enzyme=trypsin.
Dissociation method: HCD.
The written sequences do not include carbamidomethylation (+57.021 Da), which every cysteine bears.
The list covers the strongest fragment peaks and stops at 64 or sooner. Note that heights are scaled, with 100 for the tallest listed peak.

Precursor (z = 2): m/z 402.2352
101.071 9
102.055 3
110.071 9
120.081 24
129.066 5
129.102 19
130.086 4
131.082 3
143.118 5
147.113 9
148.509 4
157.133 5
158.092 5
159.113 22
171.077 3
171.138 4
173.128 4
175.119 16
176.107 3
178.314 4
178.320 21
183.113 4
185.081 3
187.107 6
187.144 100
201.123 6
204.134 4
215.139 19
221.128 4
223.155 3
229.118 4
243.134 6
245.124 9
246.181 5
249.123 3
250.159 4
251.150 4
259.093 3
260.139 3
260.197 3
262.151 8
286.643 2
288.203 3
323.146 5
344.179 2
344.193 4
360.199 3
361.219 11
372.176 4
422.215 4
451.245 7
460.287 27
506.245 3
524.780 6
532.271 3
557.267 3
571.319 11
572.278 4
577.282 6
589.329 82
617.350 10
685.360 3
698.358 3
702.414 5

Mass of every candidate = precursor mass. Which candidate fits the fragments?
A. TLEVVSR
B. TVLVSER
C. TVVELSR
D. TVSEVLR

A, namely TLEVVSR.

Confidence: 99%
Peak labels: {"a2": 187.144, "y5": 589.329, "y4": 460.287, "int. VS-28": 159.113, "b2": 215.139, "y1": 175.119, "y3": 361.219, "y5-18": 571.319, "y2-17": 245.124, "y2": 262.151, "int. EV-28": 201.123, "int. LE": 243.134, "int. VS": 187.107, "y1-17": 158.092, "y6": 702.414, "y3-17": 344.193, "int. EV": 229.118, "immonium E": 102.055, "b3": 344.179}